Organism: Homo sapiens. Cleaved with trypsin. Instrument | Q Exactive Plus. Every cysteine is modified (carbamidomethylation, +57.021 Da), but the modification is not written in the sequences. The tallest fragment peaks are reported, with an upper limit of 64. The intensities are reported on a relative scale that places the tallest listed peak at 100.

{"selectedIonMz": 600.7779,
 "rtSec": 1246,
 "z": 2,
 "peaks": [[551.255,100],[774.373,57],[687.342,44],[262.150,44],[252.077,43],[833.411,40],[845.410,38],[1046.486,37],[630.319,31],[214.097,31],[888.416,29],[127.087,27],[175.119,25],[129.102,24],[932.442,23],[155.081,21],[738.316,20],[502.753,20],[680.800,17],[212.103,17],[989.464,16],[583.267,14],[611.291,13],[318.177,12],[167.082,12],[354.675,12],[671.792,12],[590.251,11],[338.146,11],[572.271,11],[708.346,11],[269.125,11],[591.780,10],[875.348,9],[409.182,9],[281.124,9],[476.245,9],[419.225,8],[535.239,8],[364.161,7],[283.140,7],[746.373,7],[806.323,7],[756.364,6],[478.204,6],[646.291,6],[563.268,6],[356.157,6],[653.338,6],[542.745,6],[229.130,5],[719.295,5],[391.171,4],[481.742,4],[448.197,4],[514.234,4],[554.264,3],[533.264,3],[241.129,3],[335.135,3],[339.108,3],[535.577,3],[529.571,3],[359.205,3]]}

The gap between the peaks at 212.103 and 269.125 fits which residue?
It works out to 57.022, which fits glycine (G) (residue mass 57.021).

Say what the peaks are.
m/z 318.177: y4
m/z 419.225: y5 +T
m/z 476.245: y6 +G
m/z 533.264: y7 +G
m/z 630.319: y8 +P
m/z 687.342: y9 +G
m/z 774.373: y10 +S
m/z 845.410: y11 +A
m/z 932.442: y12 +S
m/z 989.464: y13 +G
m/z 1046.486: y14 +G
m/z 572.271: y15 2+ +P
m/z 155.081: b2 +GP
m/z 212.103: b3 +G
m/z 269.125: b4 +G
m/z 356.157: b5 +S
m/z 129.102: y1-H2O
m/z 756.364: y10-H2O
m/z 563.268: y15-H2O 2+
m/z 338.146: b5-H2O
m/z 409.182: b6-H2O
m/z 127.087: a2
m/z 241.129: a4
m/z 591.780: p-H2O 2+

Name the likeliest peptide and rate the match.
GPGGSASGPGGTGGGK (0.90)

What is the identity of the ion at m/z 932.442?
The peak at m/z 932.442 belongs to y12, i.e. the last 12 residues (SASGPGGTGGGK), charge 1+.